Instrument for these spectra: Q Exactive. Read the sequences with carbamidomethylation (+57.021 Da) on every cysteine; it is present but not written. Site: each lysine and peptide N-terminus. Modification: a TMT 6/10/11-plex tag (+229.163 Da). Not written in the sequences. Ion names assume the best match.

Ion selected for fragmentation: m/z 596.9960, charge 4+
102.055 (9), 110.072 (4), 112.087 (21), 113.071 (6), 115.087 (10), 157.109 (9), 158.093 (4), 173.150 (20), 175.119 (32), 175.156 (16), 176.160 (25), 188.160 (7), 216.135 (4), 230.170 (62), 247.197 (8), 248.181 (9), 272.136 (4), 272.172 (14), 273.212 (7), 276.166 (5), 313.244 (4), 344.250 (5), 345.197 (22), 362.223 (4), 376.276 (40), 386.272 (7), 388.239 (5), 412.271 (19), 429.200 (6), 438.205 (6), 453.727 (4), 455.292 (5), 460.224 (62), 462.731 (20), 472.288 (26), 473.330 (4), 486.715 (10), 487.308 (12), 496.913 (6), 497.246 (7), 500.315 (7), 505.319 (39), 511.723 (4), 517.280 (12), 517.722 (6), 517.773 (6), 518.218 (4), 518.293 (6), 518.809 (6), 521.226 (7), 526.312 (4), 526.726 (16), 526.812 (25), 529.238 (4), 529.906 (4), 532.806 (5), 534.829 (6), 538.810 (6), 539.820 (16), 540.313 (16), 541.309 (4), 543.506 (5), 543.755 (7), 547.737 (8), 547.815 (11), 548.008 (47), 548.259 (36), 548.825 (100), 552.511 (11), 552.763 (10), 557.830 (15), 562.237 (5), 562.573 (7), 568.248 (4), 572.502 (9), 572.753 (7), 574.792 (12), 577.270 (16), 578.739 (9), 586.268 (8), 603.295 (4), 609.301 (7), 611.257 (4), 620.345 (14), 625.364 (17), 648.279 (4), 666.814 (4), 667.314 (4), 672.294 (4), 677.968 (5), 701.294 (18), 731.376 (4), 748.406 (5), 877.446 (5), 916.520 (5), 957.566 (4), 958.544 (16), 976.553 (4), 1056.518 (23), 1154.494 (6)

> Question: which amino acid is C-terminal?
Lysine (K).

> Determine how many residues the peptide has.
It has 15 residues.

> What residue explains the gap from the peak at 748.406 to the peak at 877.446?
Observed difference: 129.040. Matching residue: glutamate (E). Residue mass: 129.043.

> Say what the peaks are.
102.06: Imm-E, 112.09: Imm-R-NH3, 230.17: cleaved tag, 345.20: b_1+, 376.28: y_1+, 429.20: b_6-H3PO4++, 460.22: b_2+, 486.72: b_7-H3PO4++, 487.31: y_2-H2O+, 505.32: y_2+, 517.28: y_6++, 529.24: DREQ internal, 572.50: p-H3PO4++++, 572.75: p-H3PO4++++ M+1, 574.79: y_7++, 586.27: b_4-H3PO4+, 609.30: y_8-H3PO4++, 620.35: y_3+, 666.81: y_9-H3PO4++, 667.31: y_9-H3PO4++ M+1, 701.29: b_5-H3PO4+, 731.38: y_4-NH3+, 748.41: y_4+, 877.45: y_5+

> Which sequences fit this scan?
DDGS[+79.9663]DRDS[+79.9663]DREQDEK
Certainty: confident
Close rivals: none found

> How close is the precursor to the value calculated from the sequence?
The error is -1.0 ppm relative to the theoretical m/z of 596.9966.

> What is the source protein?
Translocation protein SEC63 homolog (SEC63, Q9UGP8), residues 590 to 604.

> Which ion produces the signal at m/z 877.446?
m/z 877.446 is assigned as y_5+, that is, the last 5 residues (EQDEK), charge 1+.

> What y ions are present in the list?
y1, y2, y3, y4, y5, y6 and y7.